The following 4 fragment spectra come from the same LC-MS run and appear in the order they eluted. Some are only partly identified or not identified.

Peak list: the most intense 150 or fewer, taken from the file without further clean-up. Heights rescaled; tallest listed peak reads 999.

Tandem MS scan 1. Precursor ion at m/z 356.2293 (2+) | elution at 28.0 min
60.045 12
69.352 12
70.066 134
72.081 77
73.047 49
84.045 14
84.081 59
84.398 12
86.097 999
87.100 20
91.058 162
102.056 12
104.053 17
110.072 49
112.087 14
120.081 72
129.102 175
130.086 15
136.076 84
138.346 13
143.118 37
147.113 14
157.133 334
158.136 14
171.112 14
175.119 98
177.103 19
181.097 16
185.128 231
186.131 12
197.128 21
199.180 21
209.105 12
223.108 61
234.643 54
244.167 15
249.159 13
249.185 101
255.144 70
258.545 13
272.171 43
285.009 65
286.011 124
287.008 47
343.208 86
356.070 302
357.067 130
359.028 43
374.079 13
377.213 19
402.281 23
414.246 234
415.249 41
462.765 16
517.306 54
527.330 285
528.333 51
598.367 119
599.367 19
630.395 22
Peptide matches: {"LAIAAPR": 0.95}
Calculated mass: 710.4439 Da
Precursor error: +0.2 ppm
Intensity explained: 57%
Peak assignments: L/I immonium 86.097; a2 157.133; y5 527.330; y4 414.246; b2 185.128; P immonium 70.066; y6 598.367; y1 175.119; y3 343.208; y2-NH3 255.144; y5 iso1 528.333; y2 272.171; y4 iso1 415.249; L/I immonium iso1 87.100; y6 iso1 599.367; R-NH3 immonium 112.087; a2 iso1 158.136; b2 iso1 186.131

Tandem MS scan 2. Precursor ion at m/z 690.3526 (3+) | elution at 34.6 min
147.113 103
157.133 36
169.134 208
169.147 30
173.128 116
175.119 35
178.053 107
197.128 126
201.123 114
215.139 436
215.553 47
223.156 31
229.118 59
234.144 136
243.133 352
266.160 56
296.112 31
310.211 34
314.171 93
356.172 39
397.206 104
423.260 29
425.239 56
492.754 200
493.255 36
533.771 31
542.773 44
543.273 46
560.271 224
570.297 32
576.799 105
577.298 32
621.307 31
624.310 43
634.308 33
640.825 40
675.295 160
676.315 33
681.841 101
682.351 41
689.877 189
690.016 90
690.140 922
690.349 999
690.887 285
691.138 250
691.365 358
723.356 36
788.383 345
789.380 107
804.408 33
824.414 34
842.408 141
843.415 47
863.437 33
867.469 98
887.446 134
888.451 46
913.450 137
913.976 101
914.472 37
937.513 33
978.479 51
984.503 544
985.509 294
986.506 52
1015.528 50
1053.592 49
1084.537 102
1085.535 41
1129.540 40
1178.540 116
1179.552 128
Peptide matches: no reliable match

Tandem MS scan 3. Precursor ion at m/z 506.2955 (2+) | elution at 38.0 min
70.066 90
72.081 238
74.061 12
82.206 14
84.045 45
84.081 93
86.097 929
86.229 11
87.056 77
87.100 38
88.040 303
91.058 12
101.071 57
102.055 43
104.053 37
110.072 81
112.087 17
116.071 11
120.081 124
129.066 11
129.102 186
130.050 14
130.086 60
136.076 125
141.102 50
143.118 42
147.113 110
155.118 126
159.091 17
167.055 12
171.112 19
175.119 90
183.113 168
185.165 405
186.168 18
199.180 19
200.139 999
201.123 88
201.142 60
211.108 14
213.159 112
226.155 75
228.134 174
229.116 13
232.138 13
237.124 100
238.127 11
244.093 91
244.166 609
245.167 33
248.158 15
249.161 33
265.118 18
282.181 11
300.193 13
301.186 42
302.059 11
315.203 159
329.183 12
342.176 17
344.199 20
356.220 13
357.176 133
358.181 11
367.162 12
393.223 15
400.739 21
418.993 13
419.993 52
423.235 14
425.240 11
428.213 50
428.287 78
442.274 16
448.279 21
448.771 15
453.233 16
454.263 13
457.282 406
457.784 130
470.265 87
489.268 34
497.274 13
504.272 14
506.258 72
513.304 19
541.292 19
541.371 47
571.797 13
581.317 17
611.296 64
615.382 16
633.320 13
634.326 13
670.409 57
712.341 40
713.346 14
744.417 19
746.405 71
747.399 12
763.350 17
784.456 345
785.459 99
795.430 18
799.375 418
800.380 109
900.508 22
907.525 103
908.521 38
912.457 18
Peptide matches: unassigned

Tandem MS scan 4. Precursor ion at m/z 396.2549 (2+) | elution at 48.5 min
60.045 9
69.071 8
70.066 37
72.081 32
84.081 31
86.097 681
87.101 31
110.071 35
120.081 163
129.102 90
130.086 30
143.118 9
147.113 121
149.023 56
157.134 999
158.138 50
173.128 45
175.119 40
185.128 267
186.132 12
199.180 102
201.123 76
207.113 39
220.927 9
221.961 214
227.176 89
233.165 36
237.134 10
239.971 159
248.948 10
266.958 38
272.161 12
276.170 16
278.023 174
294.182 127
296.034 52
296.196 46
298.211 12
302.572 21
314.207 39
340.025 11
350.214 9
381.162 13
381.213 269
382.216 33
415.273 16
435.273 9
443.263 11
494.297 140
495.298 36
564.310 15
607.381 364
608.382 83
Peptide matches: {"AILLSFK": 0.80}
Peak assignments: a2 157.134; L/I immonium 86.097; y5 607.381; y3 381.213; b2 185.128; F immonium 120.081; y4 494.297; y2 294.182; y1 147.113; int. IL-CO 199.180; y1-H2O 129.102; int. IL 227.176; y5 iso1 608.382; int. LS 201.123; a2 iso1 158.138; int. LLS-H2O 296.196; int. LS-CO 173.128; int. LLS 314.207; y4 iso1 495.298; y3 iso1 382.216; L/I immonium iso1 87.101; K-NH3 immonium 84.081; y1-NH3 130.086; y2-H2O 276.170; b2 iso1 186.132; b3 298.211; S immonium 60.045

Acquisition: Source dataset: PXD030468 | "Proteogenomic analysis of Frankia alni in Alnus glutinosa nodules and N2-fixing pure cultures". Source organism: Frankia alni. The protease here was trypsin. Acquisition was done on Q Exactive HF.